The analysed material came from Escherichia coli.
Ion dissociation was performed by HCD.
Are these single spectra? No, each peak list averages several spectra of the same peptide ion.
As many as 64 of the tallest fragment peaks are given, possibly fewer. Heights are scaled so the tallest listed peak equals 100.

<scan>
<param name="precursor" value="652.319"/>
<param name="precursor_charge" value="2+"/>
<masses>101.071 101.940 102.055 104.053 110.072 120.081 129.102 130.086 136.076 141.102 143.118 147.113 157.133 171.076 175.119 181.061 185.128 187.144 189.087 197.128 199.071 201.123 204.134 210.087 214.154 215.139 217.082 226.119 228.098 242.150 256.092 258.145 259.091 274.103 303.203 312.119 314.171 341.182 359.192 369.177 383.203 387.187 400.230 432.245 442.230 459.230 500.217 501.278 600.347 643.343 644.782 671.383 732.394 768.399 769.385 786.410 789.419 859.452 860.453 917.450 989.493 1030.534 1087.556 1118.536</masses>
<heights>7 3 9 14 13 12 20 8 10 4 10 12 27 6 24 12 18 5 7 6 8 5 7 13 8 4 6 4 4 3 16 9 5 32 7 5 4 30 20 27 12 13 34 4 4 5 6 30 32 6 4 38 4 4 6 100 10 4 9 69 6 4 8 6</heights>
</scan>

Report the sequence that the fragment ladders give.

Neutral mass 1302.623 Da (precursor m/z 652.319, 2+).

Reading the y ions from the C-terminus, with water plus a proton (19.018) as the start:
y1 175.119: +156.101 = R
y3 400.230: +225.111 = a gap, perhaps P + Q
y4 501.278: +101.048 = T
y5 600.347: +99.069 = V
y6 671.383: +71.036 = A
y7 786.410: +115.027 = a mass that would fit D
y8 917.450: +131.040 = M
y9 1030.534: +113.084 = L/I
y10 1087.556: +57.022 = G
Interval from the last y ion to the full peptide (MH+): 216.07 = a gap, perhaps C + L/I, or D + T, or E + S

b series, read from the N-terminus, beginning at a proton (1.007):
b2 217.082: +216.075 = a gap, perhaps C + L/I, or D + T, or E + S
b3 274.103: +57.021 = G
b4 387.187: +113.084 = L/I

That gives {216.075}GLM{115.027}AVT{225.111}R; these steps do not settle the rest. L stands for leucine or isoleucine, which have the same mass.

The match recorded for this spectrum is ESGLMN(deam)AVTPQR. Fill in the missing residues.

Gap 216.075 -> ES (216.075)
Gap 115.027 -> N(deam) (115.027)
Gap 225.111 -> PQ (225.111)
Calculated mass 1302.624 Da; observed 1302.623 Da.

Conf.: 99%
Peak identities: 101.07: immonium Q; 102.06: a1; 104.05: immonium M; 175.12: y1; 189.09: a2; 199.07: b2-H2O; 201.12: VT internal; 217.08: b2; 226.12: PQ internal; 256.09: b3-H2O; 258.15: SGL internal; 274.10: b3; 359.19: a4; 369.18: b4-H2O; 383.20: y3-NH3; 387.19: b4; 400.23: y3; 459.23: y8(2+); 500.22: b5-H2O; 501.28: y4; 600.35: y5; 671.38: y6; 768.40: y7-H2O; 769.39: y7-NH3; 786.41: y7; 917.45: y8; 1030.53: y9; 1087.56: y10